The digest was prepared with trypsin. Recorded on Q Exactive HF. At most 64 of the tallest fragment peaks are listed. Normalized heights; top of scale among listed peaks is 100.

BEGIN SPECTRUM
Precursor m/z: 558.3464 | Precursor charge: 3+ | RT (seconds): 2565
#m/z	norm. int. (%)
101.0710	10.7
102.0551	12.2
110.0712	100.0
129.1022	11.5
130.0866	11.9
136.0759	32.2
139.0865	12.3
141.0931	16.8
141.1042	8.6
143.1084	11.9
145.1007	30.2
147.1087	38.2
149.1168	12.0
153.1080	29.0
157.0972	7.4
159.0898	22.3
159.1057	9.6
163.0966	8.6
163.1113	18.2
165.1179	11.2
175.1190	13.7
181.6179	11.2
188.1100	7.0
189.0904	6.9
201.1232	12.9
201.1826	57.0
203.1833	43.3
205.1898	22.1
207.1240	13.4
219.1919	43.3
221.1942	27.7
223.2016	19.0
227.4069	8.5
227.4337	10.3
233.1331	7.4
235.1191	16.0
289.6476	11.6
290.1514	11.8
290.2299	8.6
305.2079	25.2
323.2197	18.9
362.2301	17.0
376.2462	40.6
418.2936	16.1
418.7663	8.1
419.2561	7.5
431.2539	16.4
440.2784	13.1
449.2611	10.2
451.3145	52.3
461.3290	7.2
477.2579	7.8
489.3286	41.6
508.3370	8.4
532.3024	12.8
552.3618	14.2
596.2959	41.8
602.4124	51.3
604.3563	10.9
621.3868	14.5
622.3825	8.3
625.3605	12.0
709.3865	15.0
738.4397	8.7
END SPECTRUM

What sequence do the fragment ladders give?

The precursor ion (m/z 558.3464, charge 3+) has a neutral mass of 1672.017 Da.

With water plus a proton (19.018) as the starting point, the y ladder from the C-terminus reads:
y1 451.3145: +432.2967 = K(+304.21)
y ion 625.3605: +174.0460 = maybe S + S
y ion 738.4397: +113.0792 = L/I
Taking the last y ion from MH+ leaves 934.58 = a gap (residues unknown)

b series | from N-terminus | start H+ (1.007):
b1 376.2462: +375.2389 = A with the terminal +304.21
b2 489.3286: +113.0824 = L/I
b3 602.4124: +113.0838 = L/I

Between the cleavages of b 602.4124 and y 738.4397, by the precursor mass: 333.18 = a gap (residues unknown)

So far the sequence reads [iTRAQ8plex]-ALL(333.18 Da)L(174.0460 Da)K[iTRAQ8plex], with masses in place of the unread parts. Any L could be I.

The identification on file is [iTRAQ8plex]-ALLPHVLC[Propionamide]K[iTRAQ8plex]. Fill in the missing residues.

PHV weighs 333.180, for the gap of 333.18.
C[Propionamide] weighs 174.046, for the gap of 174.0460.
Its calculated mass is 1672.032 Da, and the precursor gives 1672.017.

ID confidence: highly likely
Peak identities: 110.0712 -> imm H | 305.2079 -> tag ion | 376.2462 -> b1 | 418.7663 -> b5++ | 419.2561 -> y4++ | 451.3145 -> y1 | 461.3290 -> a2 | 489.3286 -> b2 | 602.4124 -> b3 | 625.3605 -> y2 | 738.4397 -> y3